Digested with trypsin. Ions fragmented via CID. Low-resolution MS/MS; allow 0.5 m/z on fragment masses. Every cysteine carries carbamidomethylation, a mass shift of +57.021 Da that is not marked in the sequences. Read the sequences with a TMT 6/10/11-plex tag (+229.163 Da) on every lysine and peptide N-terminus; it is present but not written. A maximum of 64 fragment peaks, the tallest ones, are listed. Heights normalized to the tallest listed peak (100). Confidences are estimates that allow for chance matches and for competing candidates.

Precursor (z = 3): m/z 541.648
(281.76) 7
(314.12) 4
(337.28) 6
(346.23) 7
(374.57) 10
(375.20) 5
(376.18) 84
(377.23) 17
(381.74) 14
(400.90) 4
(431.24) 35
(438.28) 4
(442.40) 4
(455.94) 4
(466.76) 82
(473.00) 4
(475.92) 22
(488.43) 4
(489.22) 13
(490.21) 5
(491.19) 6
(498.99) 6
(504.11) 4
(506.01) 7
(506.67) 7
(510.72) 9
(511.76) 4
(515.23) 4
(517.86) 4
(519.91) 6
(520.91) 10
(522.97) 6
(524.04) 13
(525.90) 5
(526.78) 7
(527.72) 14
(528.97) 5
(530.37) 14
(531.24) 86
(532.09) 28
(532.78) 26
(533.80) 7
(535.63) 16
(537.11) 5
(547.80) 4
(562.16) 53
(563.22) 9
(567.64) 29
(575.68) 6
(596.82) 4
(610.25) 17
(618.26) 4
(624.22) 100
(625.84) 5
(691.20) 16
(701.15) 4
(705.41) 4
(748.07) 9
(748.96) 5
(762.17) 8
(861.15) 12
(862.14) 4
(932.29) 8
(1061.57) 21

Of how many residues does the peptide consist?
A total of 9 residues.

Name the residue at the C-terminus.
Lysine (K).

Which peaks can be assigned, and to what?
376.18 (y1+ +K); 562.16 (y2+ +W); 691.20 (y3+ +E); 762.17 (y4+ +A); 381.74 (y4++); 438.28 (y5++ +L); 520.91 (b2+ +YQ); 748.07 (b4+ +QV); 374.57 (b4++); 861.15 (b5+ +L); 431.24 (b5++); 932.29 (b6+ +A); 466.76 (b6++); 1061.57 (b7+ +E); 531.24 (b7++); 624.22 (b8++ +W); 504.11 (b2-NH3+); 535.63 (parent-H2O+++); 377.23 (y1+ isotope); 563.22 (y2+ isotope); 748.96 (b4+ isotope); 862.14 (b5+ isotope)

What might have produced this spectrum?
{"YQQVLAEWK": "99%"}

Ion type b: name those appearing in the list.
b2, b4, b5, b6, b7 and b8.

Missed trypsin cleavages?
Count: 0.

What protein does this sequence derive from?
Small G protein signaling modulator 2 (Sgsm2, Q80U12), residues 603 to 611.

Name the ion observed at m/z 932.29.
The peak at m/z 932.29 comes from b6+, that is, the first 6 residues (YQQVLA), charge 1+.